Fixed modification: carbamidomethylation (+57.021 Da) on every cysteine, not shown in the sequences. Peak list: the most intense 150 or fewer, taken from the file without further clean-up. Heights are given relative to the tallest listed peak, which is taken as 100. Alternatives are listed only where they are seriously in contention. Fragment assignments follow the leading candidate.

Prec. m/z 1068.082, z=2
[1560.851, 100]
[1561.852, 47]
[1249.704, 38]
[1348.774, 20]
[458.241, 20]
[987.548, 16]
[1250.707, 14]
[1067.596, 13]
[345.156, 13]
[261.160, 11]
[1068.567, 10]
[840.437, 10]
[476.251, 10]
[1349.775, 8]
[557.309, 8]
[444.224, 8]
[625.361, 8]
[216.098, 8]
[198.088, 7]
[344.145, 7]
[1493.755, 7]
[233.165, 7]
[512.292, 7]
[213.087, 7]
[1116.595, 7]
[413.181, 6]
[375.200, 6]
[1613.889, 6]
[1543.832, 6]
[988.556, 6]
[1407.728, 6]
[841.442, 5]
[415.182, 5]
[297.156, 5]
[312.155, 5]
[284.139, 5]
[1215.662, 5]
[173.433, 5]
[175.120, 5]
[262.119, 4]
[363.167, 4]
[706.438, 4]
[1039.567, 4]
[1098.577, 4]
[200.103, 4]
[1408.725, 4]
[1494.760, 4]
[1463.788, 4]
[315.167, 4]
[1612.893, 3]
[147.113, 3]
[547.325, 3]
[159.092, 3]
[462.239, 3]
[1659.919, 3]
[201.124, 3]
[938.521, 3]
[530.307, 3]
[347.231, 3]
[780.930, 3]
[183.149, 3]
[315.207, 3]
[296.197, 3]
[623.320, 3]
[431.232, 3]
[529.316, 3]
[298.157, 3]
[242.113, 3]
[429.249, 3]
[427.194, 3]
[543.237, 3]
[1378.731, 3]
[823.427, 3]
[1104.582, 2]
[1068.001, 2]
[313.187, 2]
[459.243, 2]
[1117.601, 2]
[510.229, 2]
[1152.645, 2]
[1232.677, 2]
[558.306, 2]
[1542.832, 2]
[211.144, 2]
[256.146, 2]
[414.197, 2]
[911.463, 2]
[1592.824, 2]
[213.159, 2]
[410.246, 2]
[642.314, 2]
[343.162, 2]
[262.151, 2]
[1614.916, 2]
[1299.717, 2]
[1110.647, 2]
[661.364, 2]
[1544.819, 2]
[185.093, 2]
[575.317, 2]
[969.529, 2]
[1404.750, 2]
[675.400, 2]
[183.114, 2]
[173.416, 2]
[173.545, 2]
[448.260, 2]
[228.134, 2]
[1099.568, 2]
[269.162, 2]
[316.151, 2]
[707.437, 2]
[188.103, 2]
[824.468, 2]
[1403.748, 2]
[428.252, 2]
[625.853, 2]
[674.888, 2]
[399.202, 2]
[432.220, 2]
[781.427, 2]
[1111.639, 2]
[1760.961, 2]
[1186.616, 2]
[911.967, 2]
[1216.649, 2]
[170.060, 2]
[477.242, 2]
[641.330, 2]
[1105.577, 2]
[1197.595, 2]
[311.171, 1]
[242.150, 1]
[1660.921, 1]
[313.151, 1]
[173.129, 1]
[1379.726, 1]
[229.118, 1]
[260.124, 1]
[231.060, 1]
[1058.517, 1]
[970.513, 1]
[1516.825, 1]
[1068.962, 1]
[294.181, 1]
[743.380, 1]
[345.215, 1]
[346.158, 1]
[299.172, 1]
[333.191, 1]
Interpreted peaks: 175.120 [y1 +R] | 262.151 [y2 +S] | 512.292 [y4 +HL] | 824.468 [y7 +AQL] | 938.521 [y8 +N] | 1039.567 [y9 +T] | 1152.645 [y10 +L] | 1249.704 [y11 +P] | 625.361 [y11²⁺] | 1348.774 [y12 +V] | 674.888 [y12²⁺] | 1463.788 [y13 +D] | 1560.851 [y14 +P] | 780.930 [y14²⁺] | 1659.919 [y15 +V] | 261.160 [b2 +IF] | 375.200 [b3 +N] | 476.251 [b4 +T] | 575.317 [b5 +V] | 1760.961 [b16] | 1232.677 [y11-NH3] | 1542.832 [y14-H2O] | 1543.832 [y14-NH3] | 458.241 [b4-H2O] | 557.309 [b5-H2O] | 1493.755 [b14-NH3] | 233.165 [a2] | 547.325 [a5] | 173.129 [internal-TV-CO] | 183.114 [internal-TV-H2O] | 183.149 [internal-PL-CO] | 185.093 [internal-PD-CO] | 188.103 [internal-NT-CO] | 198.088 [internal-NT-H2O] | 200.103 [internal-AQ] | 201.124 [internal-TV] | 211.144 [internal-PL] | 213.087 [internal-PD] | 216.098 [internal-NT] | 242.150 [internal-QL] | 262.119 [internal-FN] | 297.156 [internal-NTV-H2O] | 312.155 [internal-VPD] | 313.187 [internal-AQL] | 315.167 [internal-NTV] | 345.156 [internal-FNT-H2O] | 363.167 [internal-FNT] | 462.239 [internal-FNTV] | 346.158 [internal-FNT-H2O+i] | 459.243 [b4-H2O+i] | 781.427 [y14²⁺+i] | 1250.707 [y11+i] | 1349.775 [y12+i] | 1494.760 [b14-NH3+i] | 1561.852 [y14+i] | 1660.921 [y15+i]
Proposed peptides: {"IFNTVPDVPLTNAQLHLSR": 0.99}
Modified residues: none; Theoretical neutral mass: 2134.1535 Da; Matched intensity: 61%; Species: Mus musculus; Neutral mass: 2134.149 Da; Order not shown by the fragments: I1-F2, A13-L15

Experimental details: Origin (species): Mus musculus. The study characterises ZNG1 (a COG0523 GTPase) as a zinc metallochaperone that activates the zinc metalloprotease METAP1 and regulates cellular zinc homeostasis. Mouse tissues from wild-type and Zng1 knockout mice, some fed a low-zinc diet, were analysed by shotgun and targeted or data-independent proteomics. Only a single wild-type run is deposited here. Conditions of this sample: genotype: wild type. The sample was digested using trypsin. The peptide ions were fragmented by HCD.